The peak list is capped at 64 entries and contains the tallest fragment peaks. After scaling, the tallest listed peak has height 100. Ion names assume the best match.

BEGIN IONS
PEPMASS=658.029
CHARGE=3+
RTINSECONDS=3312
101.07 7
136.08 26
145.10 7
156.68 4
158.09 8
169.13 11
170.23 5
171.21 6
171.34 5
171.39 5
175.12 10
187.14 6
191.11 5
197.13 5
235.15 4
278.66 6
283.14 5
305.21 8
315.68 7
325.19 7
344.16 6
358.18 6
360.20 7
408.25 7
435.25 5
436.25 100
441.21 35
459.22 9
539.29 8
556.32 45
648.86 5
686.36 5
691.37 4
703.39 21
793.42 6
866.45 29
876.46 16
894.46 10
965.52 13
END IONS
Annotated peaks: y1 +R (175.12); y3 +QG (360.20); y5 +PV (556.32); y5^2 (278.66); y6 +F (703.39); y7 +Y (866.45); y8 +V (965.52); b1 +[iTRAQ8plex]-M (436.25); b4 +PPY (793.42); b5 +T (894.46); y1-17 (158.09); y5-17 (539.29); y6-17 (686.36); b5-18 (876.46); a1 (408.25); int(PV-28) (169.13); int(PV) (197.13); int(PPYT) (459.22); imm Q (101.07); imm Y (136.08); whole tag (305.21)
Assignment: [iTRAQ8plex]-MPPYTIVYFPVQGR, 0.99
Formula: C87[13C]7H142N21[15N]O22S
Theoretical neutral mass: 1971.0595 Da
Explained intensity: 74%
Bond coverage: 9 of 13
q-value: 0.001
From protein: Glutathione S-transferase (LOC100861197, A0A452EJW7)
Residues: 1-14
Protein's organism: Capra hircus
Neutral mass: 1971.065 Da

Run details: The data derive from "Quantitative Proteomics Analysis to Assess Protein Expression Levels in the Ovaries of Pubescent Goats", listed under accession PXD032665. The sample was sourced from Capra hircus. The protein sample was treated with trypsin for digestion. The peptides were measured on Q Exactive HF.